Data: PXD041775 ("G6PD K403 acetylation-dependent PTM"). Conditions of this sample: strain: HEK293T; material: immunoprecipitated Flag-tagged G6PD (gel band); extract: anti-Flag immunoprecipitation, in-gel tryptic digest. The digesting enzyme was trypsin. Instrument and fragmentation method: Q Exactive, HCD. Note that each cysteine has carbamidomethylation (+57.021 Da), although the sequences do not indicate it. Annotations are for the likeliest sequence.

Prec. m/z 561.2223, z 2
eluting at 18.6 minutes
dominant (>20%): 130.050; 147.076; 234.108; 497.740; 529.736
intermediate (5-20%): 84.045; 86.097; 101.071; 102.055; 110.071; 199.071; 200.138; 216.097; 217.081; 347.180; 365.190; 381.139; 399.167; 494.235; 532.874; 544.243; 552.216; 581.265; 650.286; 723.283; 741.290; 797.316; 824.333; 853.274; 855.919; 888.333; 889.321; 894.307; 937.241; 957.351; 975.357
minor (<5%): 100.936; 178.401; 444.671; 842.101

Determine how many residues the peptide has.
9 residues in total.

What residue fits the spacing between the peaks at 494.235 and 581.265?
It works out to 87.030, which fits serine (S) (residue mass 87.032).

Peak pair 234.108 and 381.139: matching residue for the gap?
The spacing of 147.031 matches methionine (M) with oxidation, whose residue mass is 147.035.

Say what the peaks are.
147.076 -> y1 +Q, 234.108 -> y2 +S, 381.139 -> y3 +M(ox), 894.307 -> y7, 365.190 -> b3 +NIH, 494.235 -> b4 +E, 581.265 -> b5 +S, 741.290 -> b6 +C, 888.333 -> b7 +M(ox), 444.671 -> b7^2, 975.357 -> b8 +S, 130.050 -> y1-17, 216.097 -> y2-18, 217.081 -> y2-17, 347.180 -> b3-18, 723.283 -> b6-18, 824.333 -> b7-64, 957.351 -> b8-18, 200.138 -> a2, 552.216 -> precursor-18^2, 84.045 -> Imm-E-18, 86.097 -> Imm-L/I, 101.071 -> Imm-Q, 102.055 -> Imm-E, 110.071 -> Imm-H

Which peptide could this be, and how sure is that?
NIHESCM(ox)SQ
Confidence: 0.99

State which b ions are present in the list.
b3, b4, b5, b6, b7 and b8.

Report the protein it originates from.
Glucose-6-phosphate 1-dehydrogenase (G6PD, P11413), residues 153 to 161.